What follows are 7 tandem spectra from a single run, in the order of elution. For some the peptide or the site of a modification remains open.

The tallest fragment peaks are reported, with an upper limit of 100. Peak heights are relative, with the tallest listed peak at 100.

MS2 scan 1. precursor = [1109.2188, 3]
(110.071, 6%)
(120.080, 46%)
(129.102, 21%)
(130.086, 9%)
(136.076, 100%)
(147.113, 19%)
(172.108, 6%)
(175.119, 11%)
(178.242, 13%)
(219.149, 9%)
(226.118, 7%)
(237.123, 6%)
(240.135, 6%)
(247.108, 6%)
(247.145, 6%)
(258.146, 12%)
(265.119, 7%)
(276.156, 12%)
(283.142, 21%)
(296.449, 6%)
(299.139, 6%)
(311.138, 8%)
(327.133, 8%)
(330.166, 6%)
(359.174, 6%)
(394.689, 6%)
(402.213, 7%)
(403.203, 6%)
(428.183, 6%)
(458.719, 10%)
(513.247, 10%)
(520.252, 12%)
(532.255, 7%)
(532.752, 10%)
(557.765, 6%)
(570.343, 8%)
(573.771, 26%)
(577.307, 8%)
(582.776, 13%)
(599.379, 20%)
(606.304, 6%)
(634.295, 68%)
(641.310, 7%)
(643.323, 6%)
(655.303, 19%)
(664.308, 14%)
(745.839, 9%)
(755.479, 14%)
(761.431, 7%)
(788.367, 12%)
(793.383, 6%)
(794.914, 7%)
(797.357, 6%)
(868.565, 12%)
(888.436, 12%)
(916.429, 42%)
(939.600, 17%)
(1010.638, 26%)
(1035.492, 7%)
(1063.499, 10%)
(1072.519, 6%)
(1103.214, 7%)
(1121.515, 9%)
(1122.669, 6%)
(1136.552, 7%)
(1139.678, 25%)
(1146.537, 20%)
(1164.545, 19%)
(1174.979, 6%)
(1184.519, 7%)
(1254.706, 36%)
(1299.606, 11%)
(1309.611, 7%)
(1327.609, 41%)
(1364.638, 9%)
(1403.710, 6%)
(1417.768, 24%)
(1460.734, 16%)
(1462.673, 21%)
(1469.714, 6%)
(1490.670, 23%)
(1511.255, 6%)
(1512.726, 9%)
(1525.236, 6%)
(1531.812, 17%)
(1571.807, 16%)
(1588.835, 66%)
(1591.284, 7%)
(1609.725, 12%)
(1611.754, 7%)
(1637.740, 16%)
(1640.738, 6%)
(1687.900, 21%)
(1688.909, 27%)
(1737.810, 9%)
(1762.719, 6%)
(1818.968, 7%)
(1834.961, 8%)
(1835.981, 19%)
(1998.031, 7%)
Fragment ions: 147.113 [y1+ +K]; 276.156 [y2+ +E]; 599.379 [y5+ +PLI]; 755.479 [y6+ +R]; 868.565 [y7+ +L]; 939.600 [y8+ +A]; 1010.638 [y9+ +A]; 1139.678 [y10+ +E]; 570.343 [y10++]; 1254.706 [y11+ +D]; 1417.768 [y12+ +Y]; 1531.812 [y13+ +N]; 1588.835 [y14+ +G]; 794.914 [y14++]; 1687.900 [y15+ +V]; 1834.961 [y16+ +F]; 1998.031 [y17+ +Y]; 520.252 [b4+]; 634.295 [b5+ +N]; 788.367 [b7+ +PG]; 394.689 [b7++]; 916.429 [b8+ +Q]; 458.719 [b8++]; 1063.499 [b9+ +F]; 532.255 [b9++]; 1164.545 [b10+ +T]; 582.776 [b10++]; 1327.609 [b11+ +Y]; 664.308 [b11++]; 1490.670 [b12+ +Y]; 745.839 [b12++]; 1637.740 [b13+ +F]; 1525.236 [b26++]; 129.102 [y1-H2O+]; 130.086 [y1-NH3+]; 258.146 [y2-H2O+]; 1571.807 [y14-NH3+]; 1511.255 [y26-H2O++]; 1146.537 [b10-H2O+]; 573.771 [b10-H2O++]; 655.303 [b11-H2O++]; 1184.519 [b20-H2O++]; 606.304 [a5+]; 888.436 [a8+]; 1136.552 [a10+]; 1299.606 [a11+]; 1462.673 [a12+]; 1103.214 [parent-NH3+++]; 219.149 [int. FV-CO]; 237.123 [int. TY-CO]; 247.108 [int. TY-H2O]; 247.145 [int. FV]; 265.119 [int. TY]; 283.142 [int. ANP]; 299.139 [int. YY-CO]; 311.138 [int. YF]; 327.133 [int. YY]; 428.183 [int. TYY]; 120.080 [F immonium]; 136.076 [Y immonium]; 532.752 [b9++ iso1]; 1688.909 [y15+ iso1]
ID: ERYANPGQFTYYFVGNYDEAALRPLIEK at M+1 - almost certain, 98%

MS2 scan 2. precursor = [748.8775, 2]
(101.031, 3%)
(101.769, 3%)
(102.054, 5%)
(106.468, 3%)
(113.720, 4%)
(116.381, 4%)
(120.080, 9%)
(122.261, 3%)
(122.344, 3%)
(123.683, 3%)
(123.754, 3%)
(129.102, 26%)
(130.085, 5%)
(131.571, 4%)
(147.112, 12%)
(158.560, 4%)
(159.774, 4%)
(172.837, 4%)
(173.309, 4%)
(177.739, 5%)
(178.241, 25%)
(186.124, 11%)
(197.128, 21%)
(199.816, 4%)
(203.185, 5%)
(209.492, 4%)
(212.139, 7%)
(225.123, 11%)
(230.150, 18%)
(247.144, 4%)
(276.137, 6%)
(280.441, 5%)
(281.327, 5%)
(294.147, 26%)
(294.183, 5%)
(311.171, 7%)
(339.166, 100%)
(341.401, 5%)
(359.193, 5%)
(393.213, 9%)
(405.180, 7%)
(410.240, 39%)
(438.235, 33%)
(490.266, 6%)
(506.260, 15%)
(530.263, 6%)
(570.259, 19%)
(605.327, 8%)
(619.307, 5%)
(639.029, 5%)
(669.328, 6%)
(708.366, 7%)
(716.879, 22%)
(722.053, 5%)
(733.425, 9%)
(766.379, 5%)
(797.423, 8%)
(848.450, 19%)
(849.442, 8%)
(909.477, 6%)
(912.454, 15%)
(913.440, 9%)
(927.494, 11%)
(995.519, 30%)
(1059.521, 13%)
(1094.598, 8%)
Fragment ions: 147.112 [y1+ +K]; 294.147 [y2+ +M(ox)]; 570.259 [y4+ +FE]; 669.328 [y5+ +V]; 797.423 [y6+ +K]; 912.454 [y7+ +D]; 1059.521 [y8+ +F]; 530.263 [y8++]; 225.123 [b2+ +(pyro)-EI]; 339.166 [b3+ +N]; 438.235 [b4+ +V]; 927.494 [b8+]; 129.102 [y1-H2O+]; 130.085 [y1-NH3+]; 230.150 [y2-CH4SO+]; 276.137 [y2-H2O+]; 359.193 [y3-CH4SO+]; 405.180 [y3-H2O+]; 506.260 [y4-CH4SO+]; 605.327 [y5-CH4SO+]; 733.425 [y6-CH4SO+]; 848.450 [y7-CH4SO+]; 995.519 [y8-CH4SO+]; 909.477 [b8-H2O+]; 197.128 [a2+]; 311.171 [a3+]; 410.240 [a4+]; 716.879 [parent-CH4SO++]; 247.144 [int. VF]; 490.266 [int. VFDK]; 102.054 [E immonium]; 120.080 [F immonium]
ID: (pyro)-EINVFDKVFEM(ox)K - more likely than not, 75%

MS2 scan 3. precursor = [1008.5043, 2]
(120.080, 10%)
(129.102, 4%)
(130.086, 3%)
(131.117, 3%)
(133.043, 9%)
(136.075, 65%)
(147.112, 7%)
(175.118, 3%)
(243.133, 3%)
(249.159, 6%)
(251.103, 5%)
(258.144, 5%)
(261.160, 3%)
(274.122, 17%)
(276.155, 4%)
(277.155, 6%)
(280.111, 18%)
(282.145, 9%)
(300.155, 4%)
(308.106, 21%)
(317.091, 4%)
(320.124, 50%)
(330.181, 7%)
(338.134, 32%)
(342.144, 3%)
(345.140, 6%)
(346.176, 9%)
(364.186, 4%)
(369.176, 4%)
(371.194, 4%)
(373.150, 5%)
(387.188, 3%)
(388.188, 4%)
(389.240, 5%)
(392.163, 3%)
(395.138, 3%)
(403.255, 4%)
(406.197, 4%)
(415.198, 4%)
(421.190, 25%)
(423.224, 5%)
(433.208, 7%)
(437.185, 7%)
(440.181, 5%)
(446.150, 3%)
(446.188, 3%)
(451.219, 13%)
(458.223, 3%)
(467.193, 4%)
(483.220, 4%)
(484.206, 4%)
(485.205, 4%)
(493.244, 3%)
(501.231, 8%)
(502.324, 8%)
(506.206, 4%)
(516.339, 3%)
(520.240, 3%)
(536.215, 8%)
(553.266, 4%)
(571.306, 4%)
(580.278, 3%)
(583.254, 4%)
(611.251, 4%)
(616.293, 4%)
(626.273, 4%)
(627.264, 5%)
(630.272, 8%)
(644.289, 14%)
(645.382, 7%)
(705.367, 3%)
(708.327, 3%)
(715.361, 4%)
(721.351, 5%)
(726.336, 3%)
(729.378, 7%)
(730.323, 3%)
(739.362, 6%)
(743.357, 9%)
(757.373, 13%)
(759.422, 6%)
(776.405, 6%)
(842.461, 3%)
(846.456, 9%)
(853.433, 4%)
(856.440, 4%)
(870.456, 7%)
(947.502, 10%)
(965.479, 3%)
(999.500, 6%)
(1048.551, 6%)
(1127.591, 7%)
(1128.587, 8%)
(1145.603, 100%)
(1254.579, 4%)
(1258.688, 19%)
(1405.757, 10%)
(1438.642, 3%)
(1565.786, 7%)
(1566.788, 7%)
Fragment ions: 147.112 [y1+ +K]; 276.155 [y2+ +E]; 389.240 [y3+ +L]; 502.324 [y4+ +L]; 645.382 [y5+ +E(me)]; 759.422 [y6+ +N]; 846.456 [y7+ +S]; 947.502 [y8+ +T]; 1048.551 [y9+ +T]; 1145.603 [y10+ +P]; 1258.688 [y11+ +L]; 1405.757 [y12+ +F]; 1565.786 [y13+ +C(cam)]; 338.134 [b3+ +SSY]; 451.219 [b4+ +L]; 611.251 [b5+ +C(cam)]; 129.102 [y1-H2O+]; 130.086 [y1-NH3+]; 258.144 [y2-H2O+]; 1127.591 [y10-H2O+]; 1128.587 [y10-NH3+]; 320.124 [b3-H2O+]; 433.208 [b4-H2O+]; 423.224 [a4+]; 583.254 [a5+]; 999.500 [parent-H2O++]; 243.133 [int. LE]; 249.159 [int. YL-CO]; 251.103 [int. SY]; 261.160 [int. FL]; 274.122 [int. LC(cam)]; 277.155 [int. YL]; 280.111 [int. C(cam)F-CO]; 282.145 [int. PTT-H2O]; 300.155 [int. PTT]; 308.106 [int. C(cam)F]; 345.140 [int. SNE(me)]; 346.176 [int. SYL-H2O]; 364.186 [int. SYL]; 371.194 [int. NE(me)L]; 387.188 [int. PTTS]; 421.190 [int. LC(cam)F]; 437.185 [int. YLC(cam)]; 446.188 [int. TSNE(me)]; 458.223 [int. SNE(me)L]; 501.231 [int. PTTSN]; 644.289 [int. PTTSNE(me)]; 120.080 [F immonium]; 133.043 [C(cam) immonium]; 136.075 [Y immonium]; 1566.788 [y13+ iso1]
ID: SSYLC(cam)FLPTTSNE(me)LLEK - highly likely, 90%

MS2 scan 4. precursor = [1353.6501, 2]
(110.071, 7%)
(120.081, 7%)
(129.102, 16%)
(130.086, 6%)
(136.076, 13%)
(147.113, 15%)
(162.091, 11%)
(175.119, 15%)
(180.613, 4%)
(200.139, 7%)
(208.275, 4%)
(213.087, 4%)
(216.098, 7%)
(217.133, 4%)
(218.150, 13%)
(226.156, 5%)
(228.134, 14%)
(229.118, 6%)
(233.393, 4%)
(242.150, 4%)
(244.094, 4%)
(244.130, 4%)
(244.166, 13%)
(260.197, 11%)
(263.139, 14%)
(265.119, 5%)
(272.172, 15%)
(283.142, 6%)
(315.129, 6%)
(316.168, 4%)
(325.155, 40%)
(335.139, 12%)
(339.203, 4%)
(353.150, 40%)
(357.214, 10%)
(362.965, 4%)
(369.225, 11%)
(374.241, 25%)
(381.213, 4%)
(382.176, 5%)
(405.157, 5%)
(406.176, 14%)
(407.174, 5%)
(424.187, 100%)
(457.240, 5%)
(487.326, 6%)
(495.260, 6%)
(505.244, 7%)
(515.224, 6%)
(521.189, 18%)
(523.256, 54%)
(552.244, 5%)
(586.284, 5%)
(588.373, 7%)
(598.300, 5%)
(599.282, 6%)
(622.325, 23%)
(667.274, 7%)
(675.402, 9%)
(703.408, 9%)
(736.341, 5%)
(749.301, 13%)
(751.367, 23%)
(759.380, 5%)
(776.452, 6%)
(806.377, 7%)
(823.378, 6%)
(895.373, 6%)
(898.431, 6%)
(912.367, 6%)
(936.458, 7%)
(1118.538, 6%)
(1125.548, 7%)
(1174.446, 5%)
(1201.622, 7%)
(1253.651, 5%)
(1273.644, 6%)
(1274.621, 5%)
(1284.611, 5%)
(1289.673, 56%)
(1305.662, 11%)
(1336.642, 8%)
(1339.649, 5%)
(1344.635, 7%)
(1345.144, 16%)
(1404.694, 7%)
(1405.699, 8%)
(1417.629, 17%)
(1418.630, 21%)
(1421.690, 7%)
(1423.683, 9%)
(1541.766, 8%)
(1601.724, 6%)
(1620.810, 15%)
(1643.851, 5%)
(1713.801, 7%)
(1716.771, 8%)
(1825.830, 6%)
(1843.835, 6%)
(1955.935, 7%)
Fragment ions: 147.113 [y1+ +K]; 260.197 [y2+ +I]; 374.241 [y3+ +N]; 487.326 [y4+ +I]; 588.373 [y5+ +T]; 675.402 [y6+ +S]; 776.452 [y7+ +T]; 1289.673 [y12+]; 1404.694 [y13+ +D]; 1541.766 [y14+ +H]; 1713.801 [y16+ +GD]; 1955.935 [y18+ +LE]; 353.150 [b2+ +(ac)-FY]; 424.187 [b3+ +A]; 523.256 [b4+ +V]; 622.325 [b5+ +V]; 751.367 [b6+ +E]; 1417.629 [b12+]; 1601.724 [b14+ +PS]; 129.102 [y1-H2O+]; 130.086 [y1-NH3+]; 357.214 [y3-NH3+]; 1825.830 [y17-NH3+]; 335.139 [b2-H2O+]; 406.176 [b3-H2O+]; 505.244 [b4-H2O+]; 162.091 [a1+]; 325.155 [a2+]; 495.260 [a4+]; 1344.635 [parent-H2O++]; 1345.144 [parent-NH3++]; 200.139 [int. IN-CO]; 213.087 [int. DP]; 216.098 [int. NT]; 228.134 [int. IN]; 229.118 [int. VE]; 110.071 [H immonium]; 120.081 [F immonium]; 136.076 [Y immonium]; 1405.699 [y13+ iso1]; 1418.630 [b12+ iso1]
ID: (ac)-FYAVVELEGDHDPSNNTTSTINIK - highly likely, 90%

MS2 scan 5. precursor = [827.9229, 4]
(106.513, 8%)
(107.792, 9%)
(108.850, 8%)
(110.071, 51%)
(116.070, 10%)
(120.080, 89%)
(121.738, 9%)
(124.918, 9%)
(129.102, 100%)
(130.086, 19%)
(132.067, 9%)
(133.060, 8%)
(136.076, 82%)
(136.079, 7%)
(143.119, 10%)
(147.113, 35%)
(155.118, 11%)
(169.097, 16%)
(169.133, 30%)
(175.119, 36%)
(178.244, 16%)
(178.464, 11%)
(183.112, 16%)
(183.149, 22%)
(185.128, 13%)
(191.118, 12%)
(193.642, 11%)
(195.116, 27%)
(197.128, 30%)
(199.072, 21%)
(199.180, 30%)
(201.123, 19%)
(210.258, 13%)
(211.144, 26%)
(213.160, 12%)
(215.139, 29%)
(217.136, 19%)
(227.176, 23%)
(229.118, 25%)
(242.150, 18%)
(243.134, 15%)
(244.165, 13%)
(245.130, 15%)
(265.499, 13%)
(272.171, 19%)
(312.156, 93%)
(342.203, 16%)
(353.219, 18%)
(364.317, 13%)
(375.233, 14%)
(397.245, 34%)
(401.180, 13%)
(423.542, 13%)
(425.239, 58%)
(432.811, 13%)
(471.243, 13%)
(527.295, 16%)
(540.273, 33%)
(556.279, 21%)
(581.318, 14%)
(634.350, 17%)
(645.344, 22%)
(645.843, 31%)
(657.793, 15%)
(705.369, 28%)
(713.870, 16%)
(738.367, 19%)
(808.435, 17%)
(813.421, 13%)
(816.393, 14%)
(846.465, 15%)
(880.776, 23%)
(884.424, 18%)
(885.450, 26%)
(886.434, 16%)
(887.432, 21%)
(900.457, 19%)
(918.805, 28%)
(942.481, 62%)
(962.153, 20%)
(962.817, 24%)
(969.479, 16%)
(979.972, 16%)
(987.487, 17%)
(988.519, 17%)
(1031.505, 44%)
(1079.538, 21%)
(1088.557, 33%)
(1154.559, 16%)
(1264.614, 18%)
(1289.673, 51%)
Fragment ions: 175.119 [y1+ +R]; 272.171 [y2+ +P]; 527.295 [y5+ +PTG]; 885.450 [y8+ +PNF]; 942.481 [y9+ +G]; 1079.538 [y10+ +H]; 540.273 [y10++]; 1289.673 [y12+ +PL]; 645.344 [y12++]; 713.870 [y13++ +H]; 900.457 [y16++ +FPE]; 880.776 [y23+++]; 962.153 [y25+++ +MI]; 197.128 [b2+ +(+26)-IG]; 312.156 [b3+ +D]; 425.239 [b4+ +L]; 556.279 [b5+ +M]; 169.133 [a2+]; 397.245 [a4+]; 110.071 [H immonium]; 120.080 [F immonium]; 645.843 [y12++ iso1]
ID: (+26)-IGDLMIITDHINFFPEHPLHGPNFPTGPR - highly likely, 85%

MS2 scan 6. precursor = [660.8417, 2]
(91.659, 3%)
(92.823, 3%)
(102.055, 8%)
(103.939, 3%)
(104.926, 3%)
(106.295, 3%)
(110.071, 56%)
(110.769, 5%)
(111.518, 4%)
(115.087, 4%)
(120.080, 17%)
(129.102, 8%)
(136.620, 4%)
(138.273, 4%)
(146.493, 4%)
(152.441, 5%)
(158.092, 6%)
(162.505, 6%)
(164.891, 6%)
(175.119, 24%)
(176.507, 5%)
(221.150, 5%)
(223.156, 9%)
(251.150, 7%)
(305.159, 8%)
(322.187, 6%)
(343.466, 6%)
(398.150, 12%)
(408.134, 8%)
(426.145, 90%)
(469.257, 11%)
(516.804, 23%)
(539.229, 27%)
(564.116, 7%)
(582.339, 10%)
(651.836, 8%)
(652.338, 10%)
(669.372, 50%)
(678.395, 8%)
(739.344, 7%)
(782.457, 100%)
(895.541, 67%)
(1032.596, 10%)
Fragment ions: 175.119 [y1+ +R]; 322.187 [y2+ +F]; 469.257 [y3+ +F]; 582.339 [y4+ +L]; 669.372 [y5+ +S]; 782.457 [y6+ +L]; 895.541 [y7+ +L]; 1032.596 [y8+ +H]; 516.804 [y8++]; 426.145 [b3+ +(fo)-MEH]; 539.229 [b4+ +L]; 739.344 [b6+ +LS]; 158.092 [y1-NH3+]; 305.159 [y2-NH3+]; 408.134 [b3-H2O+]; 398.150 [a3+]; 651.836 [parent-H2O++]; 223.156 [int. HL-CO]; 251.150 [int. HL]; 102.055 [E immonium]; 110.071 [H immonium]; 120.080 [F immonium]; 652.338 [parent-H2O++ iso1]
ID: (fo)-MEHLLSLFFR - highly likely, 85%

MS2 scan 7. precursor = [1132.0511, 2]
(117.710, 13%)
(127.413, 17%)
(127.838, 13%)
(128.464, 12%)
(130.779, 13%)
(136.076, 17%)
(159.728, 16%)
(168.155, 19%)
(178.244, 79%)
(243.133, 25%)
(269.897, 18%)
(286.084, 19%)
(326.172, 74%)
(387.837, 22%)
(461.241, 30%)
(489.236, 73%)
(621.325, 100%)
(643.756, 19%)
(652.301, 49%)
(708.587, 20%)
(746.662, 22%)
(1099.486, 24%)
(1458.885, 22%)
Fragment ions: 621.325 [y5+]; 326.172 [b3+ +(+26)-ALD]; 489.236 [b4+ +Y]; 652.301 [b5+ +Y]; 461.241 [a4+]; 136.076 [Y immonium]
ID: (+26)-ALDYYLLM(ox)DAFGNIPFTEK - about even, 40%

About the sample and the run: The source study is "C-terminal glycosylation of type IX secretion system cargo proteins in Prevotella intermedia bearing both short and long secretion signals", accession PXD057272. Origin (species): Prevotella intermedia ATCC 25611 = DSM 20706. Sample conditions: strain: ATCC 25611; medium: brain-heart infusion and tryptic soy broth with hemin, vitamin K and cysteine; time: 24 h growth. The peptides result from digestion with trypsin. What were the spectra measured on? Orbitrap Fusion Lumos.